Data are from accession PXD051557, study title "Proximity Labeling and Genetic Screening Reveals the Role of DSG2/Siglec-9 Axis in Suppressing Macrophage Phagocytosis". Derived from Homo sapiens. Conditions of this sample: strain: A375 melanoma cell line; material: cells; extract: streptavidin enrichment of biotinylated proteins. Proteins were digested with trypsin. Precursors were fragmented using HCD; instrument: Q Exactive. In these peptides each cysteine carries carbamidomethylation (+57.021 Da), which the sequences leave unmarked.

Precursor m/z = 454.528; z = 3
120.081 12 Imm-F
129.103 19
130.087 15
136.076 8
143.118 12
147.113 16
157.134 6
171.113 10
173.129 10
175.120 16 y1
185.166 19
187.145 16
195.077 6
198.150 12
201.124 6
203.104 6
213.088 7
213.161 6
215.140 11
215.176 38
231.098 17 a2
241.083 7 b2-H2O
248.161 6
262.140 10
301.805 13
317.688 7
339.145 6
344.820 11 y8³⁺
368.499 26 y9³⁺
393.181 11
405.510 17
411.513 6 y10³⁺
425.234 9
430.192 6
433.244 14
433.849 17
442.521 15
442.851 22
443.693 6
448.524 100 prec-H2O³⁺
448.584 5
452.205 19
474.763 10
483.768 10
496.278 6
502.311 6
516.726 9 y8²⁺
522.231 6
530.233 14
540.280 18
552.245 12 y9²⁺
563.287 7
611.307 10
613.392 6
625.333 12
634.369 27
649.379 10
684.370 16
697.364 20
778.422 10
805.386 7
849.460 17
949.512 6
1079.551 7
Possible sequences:
- EEAENTLQSFR and a calcium ion in place of two protons (+37.947 Da), position not fixed by the fragments (30%)
- other (70%)